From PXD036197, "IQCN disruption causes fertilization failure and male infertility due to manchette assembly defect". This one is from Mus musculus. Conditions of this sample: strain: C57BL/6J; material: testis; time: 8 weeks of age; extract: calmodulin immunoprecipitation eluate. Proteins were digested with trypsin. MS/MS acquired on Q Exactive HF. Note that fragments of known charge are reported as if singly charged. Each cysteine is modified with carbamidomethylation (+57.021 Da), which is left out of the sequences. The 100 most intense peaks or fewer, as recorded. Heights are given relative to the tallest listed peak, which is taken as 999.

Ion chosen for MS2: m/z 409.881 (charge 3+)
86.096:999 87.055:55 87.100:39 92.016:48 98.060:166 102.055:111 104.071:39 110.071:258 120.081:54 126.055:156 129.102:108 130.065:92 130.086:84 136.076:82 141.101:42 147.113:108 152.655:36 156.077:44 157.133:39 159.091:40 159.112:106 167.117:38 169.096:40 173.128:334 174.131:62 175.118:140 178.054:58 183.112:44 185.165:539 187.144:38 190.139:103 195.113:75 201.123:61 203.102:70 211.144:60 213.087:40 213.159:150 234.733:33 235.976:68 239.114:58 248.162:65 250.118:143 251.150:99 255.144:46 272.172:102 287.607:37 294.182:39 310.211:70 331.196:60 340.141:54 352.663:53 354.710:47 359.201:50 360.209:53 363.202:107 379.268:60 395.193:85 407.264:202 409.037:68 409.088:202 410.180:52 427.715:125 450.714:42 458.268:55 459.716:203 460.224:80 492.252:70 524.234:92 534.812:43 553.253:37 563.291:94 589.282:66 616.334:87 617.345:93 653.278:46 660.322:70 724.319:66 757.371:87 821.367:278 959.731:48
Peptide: VLPPPAEEM[Oxidation]TK (almost certain, 99%)
Mods: oxidation on M9 | Share of listed intensity explained: 48% | Bonds covered: 9 of 10 | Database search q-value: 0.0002 | Precursor neutral mass: 1226.621 Da | Order not shown by the fragments: V1-L2
Assigned peaks: 86.096 imm. L/I; 87.100 imm. L/I iso1; 102.055 imm. E; 129.102 y1-H2O; 130.086 y1-NH3; 147.113 y1; 185.165 a2; 213.159 b2; 248.162 y2; 310.211 b3; 331.196 y3-CH4SO; 363.202 PPPA internal; 379.268 a4; 395.193 y3; 407.264 b4; 427.715 y8-CH4SO²⁺; 450.714 y8-H2O²⁺; 459.716 y8²⁺; 524.234 y4; 589.282 y5-CH4SO; 653.278 y5; 660.322 y6-CH4SO; 724.319 y6; 757.371 y7-CH4SO; 821.367 y7